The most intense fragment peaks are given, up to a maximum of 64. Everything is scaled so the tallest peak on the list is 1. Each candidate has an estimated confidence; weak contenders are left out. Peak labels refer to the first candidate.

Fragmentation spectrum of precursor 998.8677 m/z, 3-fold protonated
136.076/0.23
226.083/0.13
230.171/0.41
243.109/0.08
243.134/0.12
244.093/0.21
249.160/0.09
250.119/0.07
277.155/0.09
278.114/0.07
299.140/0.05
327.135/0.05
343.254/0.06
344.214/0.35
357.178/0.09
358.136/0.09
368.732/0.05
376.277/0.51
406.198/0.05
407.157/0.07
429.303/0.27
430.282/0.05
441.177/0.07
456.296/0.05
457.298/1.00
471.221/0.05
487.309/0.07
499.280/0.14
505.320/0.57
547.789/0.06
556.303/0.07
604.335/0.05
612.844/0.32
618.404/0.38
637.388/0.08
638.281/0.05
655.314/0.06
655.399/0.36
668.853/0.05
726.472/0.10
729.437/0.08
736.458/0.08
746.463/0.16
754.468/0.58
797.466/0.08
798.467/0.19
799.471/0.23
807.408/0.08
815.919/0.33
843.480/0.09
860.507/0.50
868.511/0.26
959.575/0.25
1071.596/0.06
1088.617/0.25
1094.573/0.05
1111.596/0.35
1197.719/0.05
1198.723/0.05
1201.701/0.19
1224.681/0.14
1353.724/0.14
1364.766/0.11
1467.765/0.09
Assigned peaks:
136.076  imm. Y
226.083  internal-NE-H2O
230.171  cleaved tag
243.109  internal-NQ
243.134  internal-LE
244.093  internal-NE
249.160  internal-YL-CO
250.119  internal-NY-CO
277.155  internal-YL
278.114  internal-NY
299.140  internal-YY-CO
327.135  internal-YY
344.214  b1
357.178  internal-ENL
358.136  internal-NEN
376.277  y1
406.198  internal-YLE
407.157  internal-ENY
429.303  a2
441.177  internal-NYY
457.298  b2
471.221  internal-NENL
487.309  y2-H2O
505.320  y2
618.404  y3
637.388  b4-H2O
655.399  b4
726.472  a5
729.437  y4-NH3
736.458  b5-H2O
746.463  y4
754.468  b5
843.480  y5-NH3
860.507  y5
868.511  b6
959.575  y6
1071.596  y7-NH3
1088.617  y7
1094.573  b8-NH3
1111.596  b8
1201.701  y8
1224.681  b9
1353.724  b10
1364.766  y9
1467.765  b11
Candidate: (+229.16)-NIPTVNENLENYYLEVNQLEK(+229.16) (prob. 99%)
Formula: C128[13C]8H214N30[15N]2O43; Calculated mass: 2993.5752 Da; Precursor error: +2.0 ppm; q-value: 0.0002; Protein's organism: Homo sapiens; Precursor neutral mass: 2993.581 Da

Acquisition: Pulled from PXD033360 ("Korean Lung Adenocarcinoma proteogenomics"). The specimen is from Homo sapiens. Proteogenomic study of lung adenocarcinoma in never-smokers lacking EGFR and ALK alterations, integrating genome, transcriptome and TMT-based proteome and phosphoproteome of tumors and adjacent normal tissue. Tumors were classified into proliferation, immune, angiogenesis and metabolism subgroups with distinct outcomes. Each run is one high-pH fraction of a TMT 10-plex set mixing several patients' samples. The sample: material: lung tissue; clinical group: never-smoker lung adenocarcinoma without EGFR or ALK alteration; extract: tryptic peptides, high-pH reversed-phase fraction, global proteome; fraction: 9. Enzyme: trypsin. Mass spectrometer: Q Exactive. Fragmentation method: HCD.